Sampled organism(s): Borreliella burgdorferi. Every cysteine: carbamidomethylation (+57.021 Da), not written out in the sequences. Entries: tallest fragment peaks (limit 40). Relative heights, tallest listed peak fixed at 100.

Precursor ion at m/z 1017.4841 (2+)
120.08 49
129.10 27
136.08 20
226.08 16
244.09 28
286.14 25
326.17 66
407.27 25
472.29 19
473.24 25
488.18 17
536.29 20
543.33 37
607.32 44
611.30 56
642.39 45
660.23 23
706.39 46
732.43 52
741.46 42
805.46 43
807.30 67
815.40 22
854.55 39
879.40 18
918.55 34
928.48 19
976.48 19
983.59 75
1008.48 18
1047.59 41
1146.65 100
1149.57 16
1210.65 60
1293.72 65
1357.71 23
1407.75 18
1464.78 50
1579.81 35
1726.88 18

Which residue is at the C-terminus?
Arginine [R].

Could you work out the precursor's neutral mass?
2032.954 Da, calculated as (m/z − 1.00728) × 2.

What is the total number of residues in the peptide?
The peptide is 17 residues long.

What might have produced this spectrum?
  QDFDGNFYELVVATIM(ox)R | 99%

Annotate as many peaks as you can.
imm F: 120.08
imm Y: 136.08
b2-H2O: 226.08
b2: 244.09
y4-CH4SO: 472.29
b4-H2O: 488.18
y4: 536.29
y5-CH4SO: 543.33
y5: 607.32
y6-CH4SO: 642.39
b6-NH3: 660.23
y6: 706.39
y7-CH4SO: 741.46
y7: 805.46
b7-NH3: 807.30
y8-CH4SO: 854.55
y8: 918.55
y9-CH4SO: 983.59
p-H2O++: 1008.48
y9: 1047.59
y10-CH4SO: 1146.65
y10: 1210.65
y11-CH4SO: 1293.72
y11: 1357.71
y12-CH4SO: 1407.75
y13-CH4SO: 1464.78
y14-CH4SO: 1579.81
y15-CH4SO: 1726.88

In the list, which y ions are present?
y4, y5, y6, y7, y8, y9, y10 and y11.